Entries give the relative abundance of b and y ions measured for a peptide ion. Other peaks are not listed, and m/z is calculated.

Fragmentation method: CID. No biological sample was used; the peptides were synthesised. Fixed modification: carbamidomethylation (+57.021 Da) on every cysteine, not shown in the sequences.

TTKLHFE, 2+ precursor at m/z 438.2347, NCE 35
<peaks>
* 148.060 0.133 "y1"
* 203.103 0.320 "b2"
* 291.174 0.040 "b5++"
* 295.129 0.894 "y2"
* 331.198 0.040 "b3"
* 337.187 0.373 "y5++"
* 364.708 0.467 "b6++"
* 387.711 0.413 "y6++"
* 432.188 0.160 "y3"
* 444.282 0.040 "b4"
* 545.272 0.400 "y4"
* 581.341 0.854 "b5"
* 673.367 1.000 "y5"
* 728.409 0.147 "b6"
* 774.414 0.093 "y6"
</peaks>

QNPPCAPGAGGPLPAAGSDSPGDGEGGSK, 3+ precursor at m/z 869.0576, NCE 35
<peaks>
* 291.166 0.020 "y3"
* 340.162 0.020 "b3"
* 348.188 0.080 "y4"
* 353.654 0.010 "y8++"
* 402.180 0.040 "y9++"
* 437.214 0.030 "b4"
* 445.696 0.040 "y10++"
* 477.230 0.020 "y5"
* 534.252 0.090 "y6"
* 546.726 0.010 "y12++"
* 575.236 0.050 "y13++"
* 597.245 0.120 "b5"
* 610.755 0.150 "y14++"
* 649.279 0.050 "y7"
* 668.282 0.660 "b6"
* 694.800 0.690 "y16++"
* 706.300 0.050 "y8"
* 751.342 0.020 "y17++"
* 765.335 0.040 "b7"
* 799.868 0.180 "y18++"
* 803.353 0.680 "y9"
* 822.356 0.040 "b8"
* 828.379 0.180 "y19++"
* 856.890 0.850 "y20++"
* 890.385 0.360 "y10"
* 892.408 0.100 "y21++"
* 893.393 0.300 "b9"
* 920.919 0.010 "y22++"
* 950.415 0.140 "b10"
* 969.445 1.000 "y23++"
* 1005.412 0.420 "y11"
* 1007.436 0.310 "b11"
* 1092.444 0.140 "y12"
* 1104.489 0.010 "b12"
* 1133.506 0.050 "y26++"
* 1149.465 0.510 "y13"
* 1182.032 0.240 "y27++"
* 1217.573 0.890 "b13"
* 1220.503 0.200 "y14"
* 1291.540 0.030 "y15"
* 1385.663 0.120 "b15"
* 1388.592 0.310 "y16"
* 1456.700 0.070 "b16"
* 1513.722 0.010 "b17"
* 1715.781 0.020 "b19"
* 1802.813 0.020 "b20"
</peaks>

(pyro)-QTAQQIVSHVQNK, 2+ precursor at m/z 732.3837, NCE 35
<peaks>
* 261.156 0.080 "y2"
* 284.124 0.030 "b3"
* 389.214 0.090 "y3"
* 412.183 0.230 "b4"
* 488.283 0.170 "y4"
* 526.796 0.030 "y9++"
* 540.241 0.630 "b5"
* 590.825 0.050 "y10++"
* 625.342 0.310 "y5"
* 626.344 0.140 "y11++"
* 653.325 0.740 "b6"
* 659.331 0.020 "b12++"
* 712.374 1.000 "y6"
* 752.394 0.090 "b7"
* 811.442 0.890 "y7"
* 839.426 0.030 "b8"
* 924.526 0.410 "y8"
* 976.485 0.100 "b9"
* 1052.585 0.150 "y9"
* 1075.553 0.270 "b10"
* 1203.612 0.240 "b11"
* 1317.655 0.100 "b12"
</peaks>

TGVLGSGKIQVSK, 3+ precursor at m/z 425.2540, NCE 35
<peaks>
* 159.076 0.100 "b2"
* 258.145 0.240 "b3"
* 287.682 0.050 "y5++"
* 333.213 0.020 "y3"
* 350.703 0.030 "b8++"
* 351.729 0.010 "y6++"
* 371.229 0.100 "b4"
* 380.240 0.050 "y7++"
* 407.245 0.090 "b9++"
* 452.267 0.970 "y9++"
* 461.272 0.030 "y4"
* 471.274 0.010 "b10++"
* 508.809 1.000 "y10++"
* 520.809 0.010 "b11++"
* 558.343 0.500 "y11++"
* 564.325 0.010 "b12++"
* 574.356 0.030 "y5"
* 586.854 0.250 "y12++"
* 700.399 0.030 "b8"
</peaks>

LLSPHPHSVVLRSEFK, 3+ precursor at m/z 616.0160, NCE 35
<peaks>
* 227.175 0.060 "b2"
* 294.181 0.130 "y2"
* 314.207 0.070 "b3"
* 411.260 0.010 "b4"
* 484.769 0.030 "b9++"
* 489.293 0.020 "y8++"
* 510.256 0.030 "y4"
* 532.809 0.020 "y9++"
* 534.303 0.270 "b10++"
* 548.319 0.040 "b5"
* 601.338 0.060 "y10++"
* 645.372 0.020 "b6"
* 649.864 0.320 "y11++"
* 666.357 0.020 "y5"
* 668.896 0.020 "b12++"
* 712.412 0.010 "b13++"
* 718.394 0.210 "y12++"
* 766.920 0.880 "y13++"
* 776.933 0.450 "b14++"
* 779.441 0.020 "y6"
* 782.431 0.020 "b7"
* 810.436 1.000 "y14++"
* 850.468 0.070 "b15++"
* 866.978 0.110 "y15++"
* 878.509 0.020 "y7"
* 1067.600 0.010 "b10"
* 1201.669 0.010 "y10"
* 1298.722 0.020 "y11"
</peaks>

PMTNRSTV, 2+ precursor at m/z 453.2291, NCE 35
<peaks>
* 219.134 0.020 "y2"
* 229.101 0.120 "b2"
* 300.650 0.020 "b5++"
* 330.148 0.030 "b3"
* 344.166 0.020 "b6++"
* 394.690 0.170 "b7++"
* 404.703 0.030 "y7++"
* 444.191 1.000 "b4"
* 462.267 0.010 "y4"
* 576.310 0.050 "y5"
* 600.292 0.030 "b5"
* 677.358 0.550 "y6"
* 687.324 0.030 "b6"
* 788.372 0.030 "b7"
* 808.398 0.110 "y7"
</peaks>